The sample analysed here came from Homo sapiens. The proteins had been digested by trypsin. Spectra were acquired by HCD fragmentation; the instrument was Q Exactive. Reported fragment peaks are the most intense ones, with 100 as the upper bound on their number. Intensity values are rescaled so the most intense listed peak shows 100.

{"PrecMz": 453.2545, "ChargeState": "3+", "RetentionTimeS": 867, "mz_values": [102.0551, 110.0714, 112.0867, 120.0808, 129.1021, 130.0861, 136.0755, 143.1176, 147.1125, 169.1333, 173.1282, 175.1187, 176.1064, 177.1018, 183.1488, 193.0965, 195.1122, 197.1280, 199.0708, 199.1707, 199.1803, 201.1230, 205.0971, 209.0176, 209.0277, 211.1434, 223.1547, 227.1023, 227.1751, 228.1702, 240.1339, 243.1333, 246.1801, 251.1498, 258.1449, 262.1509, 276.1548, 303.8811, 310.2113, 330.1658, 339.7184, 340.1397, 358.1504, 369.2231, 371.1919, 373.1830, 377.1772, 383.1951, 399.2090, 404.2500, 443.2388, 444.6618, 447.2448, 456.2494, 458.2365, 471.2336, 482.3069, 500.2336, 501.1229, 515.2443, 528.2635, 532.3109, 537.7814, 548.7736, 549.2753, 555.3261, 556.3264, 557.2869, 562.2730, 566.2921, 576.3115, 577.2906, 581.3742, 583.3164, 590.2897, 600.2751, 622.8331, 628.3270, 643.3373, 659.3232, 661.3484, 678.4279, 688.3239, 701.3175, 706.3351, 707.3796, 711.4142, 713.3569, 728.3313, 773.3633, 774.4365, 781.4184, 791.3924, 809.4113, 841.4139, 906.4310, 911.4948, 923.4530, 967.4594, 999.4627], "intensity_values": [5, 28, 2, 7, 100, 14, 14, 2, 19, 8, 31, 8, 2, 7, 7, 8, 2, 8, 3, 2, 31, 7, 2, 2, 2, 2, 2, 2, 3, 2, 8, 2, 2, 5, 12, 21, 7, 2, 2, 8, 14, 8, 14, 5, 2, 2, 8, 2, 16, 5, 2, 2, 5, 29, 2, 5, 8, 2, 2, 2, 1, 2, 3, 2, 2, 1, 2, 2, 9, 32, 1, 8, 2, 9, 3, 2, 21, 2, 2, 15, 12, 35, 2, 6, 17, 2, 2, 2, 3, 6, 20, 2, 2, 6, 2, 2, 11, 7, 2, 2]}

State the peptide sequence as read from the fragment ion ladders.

Precursor m/z 453.2545 at 3+ works out to 1356.742 Da neutral mass.

y series, reading in from the C-terminus, initial value water plus a proton (19.018):
y1 147.1125: +128.0947 = K
y2 276.1548: +129.0423 = E
y3 404.2500: +128.0952 = K
y4 532.3109: +128.0609 = Q
y5 661.3484: +129.0375 = E
y6 774.4365: +113.0881 = L/I
y7 911.4948: +137.0583 = H
The last y ion falls 446.25 short of MH+, which corresponds to residues not identified by this step

These singly charged ions give only part of the sequence: [446.25]HLEQKEK. Any L could be I.

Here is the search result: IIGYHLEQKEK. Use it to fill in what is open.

Gap 446.25 -> IIGY (446.253)
The whole peptide comes to 1356.740 Da, against 1356.742 measured.

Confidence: high, 99%
Labelled peaks:
102.0551 → imm E
110.0714 → imm H
129.1021 → y1-H2O
130.0861 → y1-NH3
136.0755 → imm Y
147.1125 → y1
199.1803 → a2
227.1751 → b2
258.1449 → y2-H2O
276.1548 → y2
358.1504 → int GYH
371.1919 → int LEQ
404.2500 → y3
447.2448 → p-H2O+++
456.2494 → y7++
471.2336 → int IGYH
515.2443 → int EQKE
532.3109 → y4
537.7814 → y8++
557.2869 → y9-H2O++
566.2921 → y9++
622.8331 → y10++
643.3373 → y5-H2O
661.3484 → y5
774.4365 → y6
911.4948 → y7